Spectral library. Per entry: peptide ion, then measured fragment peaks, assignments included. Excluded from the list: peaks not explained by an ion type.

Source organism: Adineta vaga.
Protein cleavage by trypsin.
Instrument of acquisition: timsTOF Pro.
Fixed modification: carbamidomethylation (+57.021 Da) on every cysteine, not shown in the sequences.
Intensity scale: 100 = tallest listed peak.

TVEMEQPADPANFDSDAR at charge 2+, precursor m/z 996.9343
246.158(9%) <y2>
302.169(6%) <a3>
330.164(16%) <b3>
389.150(10%) <int. MEQ>
448.216(15%) <y4>
461.206(29%) <b4>
518.196(18%) <int. EMEQ>
545.231(6%) <y5-H2O>
563.240(7%) <y5>
572.231(19%) <b5-H2O>
590.250(57%) <b5>
638.291(14%) <y12++>
693.313(7%) <y13-H2O++>
700.300(34%) <b6-H2O>
710.308(9%) <y6>
718.309(79%) <b6>
823.832(6%) <y15-NH3++>
824.356(16%) <y7>
896.872(17%) <y16++>
988.419(8%) <precursor-NH3++>
992.439(85%) <y9>
1001.432(13%) <b9>
1107.470(14%) <y10>
1169.514(6%) <b11>
1178.510(11%) <y11>
1275.560(100%) <y12>
1403.627(7%) <y13>
Reliability: 0.99

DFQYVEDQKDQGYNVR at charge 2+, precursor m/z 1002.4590
235.107(13%) <a2>
263.106(22%) <b2>
373.146(10%) <b3-H2O>
388.231(23%) <y3>
391.164(81%) <b3>
526.232(22%) <a4>
551.288(9%) <y4>
554.226(100%) <b4>
608.318(41%) <y5>
636.269(10%) <b5-NH3>
653.294(73%) <b5>
676.320(12%) <y11++>
725.850(28%) <y12++>
736.378(68%) <y6>
782.340(26%) <b6>
807.383(18%) <y13++>
851.405(70%) <y7>
862.403(7%) <y14-H2O++>
871.421(9%) <y14++>
897.357(7%) <b7>
944.943(36%) <y15++>
979.490(24%) <y8>
993.456(20%) <precursor-H2O++>
993.952(55%) <precursor-NH3++>
1107.554(38%) <y9>
1108.561(49%) <y9 13C>
1222.582(47%) <y10>
1268.553(24%) <b10>
1351.624(41%) <y11>
1450.700(20%) <y12>
Reliability: 0.99

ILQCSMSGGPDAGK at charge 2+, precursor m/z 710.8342
227.175(7%) <b2>
242.151(9%) <int. LQ>
275.172(9%) <y3>
289.095(10%) <int. QC>
355.235(30%) <b3>
376.130(7%) <int. QCS>
390.201(5%) <y4>
402.179(12%) <int. LQC>
466.142(5%) <int. CSMS>
487.252(32%) <y5>
489.214(5%) <int. LQCS>
515.263(13%) <b4>
533.718(8%) <y11++>
544.268(37%) <y6>
588.743(62%) <y12-H2O++>
597.749(53%) <y12++>
601.294(62%) <y7>
645.780(10%) <y13-NH3++>
654.291(20%) <y13++>
670.318(6%) <y8-H2O>
688.326(100%) <y8>
702.320(6%) <precursor-NH3++>
702.821(7%) <precursor-NH3++ 13C>
819.367(49%) <y9>
888.389(6%) <y10-H2O>
906.397(83%) <y10>
1048.418(7%) <y11-H2O>
1049.412(10%) <y11-NH3>
1066.430(81%) <y11>
1176.470(5%) <y12-H2O>
1177.460(24%) <y12-NH3>
1194.483(33%) <y12>
1307.569(9%) <y13>
Reliability: 0.99

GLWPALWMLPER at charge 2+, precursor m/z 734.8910
282.182(13%) <int. PAL>
355.175(7%) <int. WPA>
357.193(11%) <b3>
384.189(4%) <y3-NH3>
401.216(19%) <y3>
454.245(6%) <b4>
468.258(6%) <int. LWPA>
514.296(26%) <y4>
556.802(56%) <y9++>
599.302(10%) <int. PALWM>
610.369(10%) <a6>
638.366(11%) <b6>
641.332(4%) <y10-NH3++>
645.339(35%) <y5>
649.841(43%) <y10++>
712.386(6%) <int. PALWML>
831.418(100%) <y6>
944.502(26%) <y7>
1015.536(26%) <y8>
1095.575(5%) <y9-NH3>
1112.590(97%) <y9>
Reliability: 0.99